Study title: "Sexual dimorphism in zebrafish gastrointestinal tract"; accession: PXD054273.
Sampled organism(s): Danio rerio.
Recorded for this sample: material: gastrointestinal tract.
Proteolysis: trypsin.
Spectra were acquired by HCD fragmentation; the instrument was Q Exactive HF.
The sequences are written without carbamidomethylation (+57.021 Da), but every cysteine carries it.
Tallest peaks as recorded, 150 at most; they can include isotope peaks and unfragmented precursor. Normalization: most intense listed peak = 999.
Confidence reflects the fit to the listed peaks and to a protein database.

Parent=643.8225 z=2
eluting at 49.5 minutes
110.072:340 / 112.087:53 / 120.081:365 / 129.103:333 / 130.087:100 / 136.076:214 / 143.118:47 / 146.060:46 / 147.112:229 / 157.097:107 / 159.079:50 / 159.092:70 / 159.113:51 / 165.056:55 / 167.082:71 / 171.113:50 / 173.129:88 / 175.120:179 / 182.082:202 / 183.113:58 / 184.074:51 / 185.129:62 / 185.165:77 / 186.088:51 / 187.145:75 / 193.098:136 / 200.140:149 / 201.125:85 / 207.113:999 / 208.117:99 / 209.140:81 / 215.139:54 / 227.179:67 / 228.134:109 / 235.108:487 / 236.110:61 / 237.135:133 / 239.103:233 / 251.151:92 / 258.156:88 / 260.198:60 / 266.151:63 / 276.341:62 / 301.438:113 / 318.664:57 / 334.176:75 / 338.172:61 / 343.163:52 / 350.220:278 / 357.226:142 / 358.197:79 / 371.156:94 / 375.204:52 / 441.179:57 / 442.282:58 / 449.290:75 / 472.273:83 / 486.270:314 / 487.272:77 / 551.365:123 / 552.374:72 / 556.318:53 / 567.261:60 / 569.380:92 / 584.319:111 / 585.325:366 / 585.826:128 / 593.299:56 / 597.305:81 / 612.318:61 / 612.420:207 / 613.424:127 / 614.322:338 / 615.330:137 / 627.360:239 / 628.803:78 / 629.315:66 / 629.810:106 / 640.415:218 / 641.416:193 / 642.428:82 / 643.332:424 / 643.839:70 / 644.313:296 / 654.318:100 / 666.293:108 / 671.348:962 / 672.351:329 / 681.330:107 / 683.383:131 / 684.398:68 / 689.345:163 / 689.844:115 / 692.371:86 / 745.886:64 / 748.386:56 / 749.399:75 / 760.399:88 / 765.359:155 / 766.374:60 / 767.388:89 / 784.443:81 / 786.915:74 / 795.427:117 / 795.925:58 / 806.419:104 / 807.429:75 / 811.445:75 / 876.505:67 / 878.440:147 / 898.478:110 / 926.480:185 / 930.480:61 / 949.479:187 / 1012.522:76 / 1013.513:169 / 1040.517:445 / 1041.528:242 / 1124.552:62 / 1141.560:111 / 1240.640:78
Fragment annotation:
- 110.072: imm. H
- 239.103: y2+
- 136.076: imm. Y
- 182.082: y1+
- 949.479: b9+
- 926.480: y9-NH3+
- 765.359: b7+
- 878.440: b8+
- 666.293: b6+
- 338.172: y3+
Peptide call: EDVNHAVLAVGY, probability 80% or none of these, probability 20%
Measured neutral mass: 1285.630 Da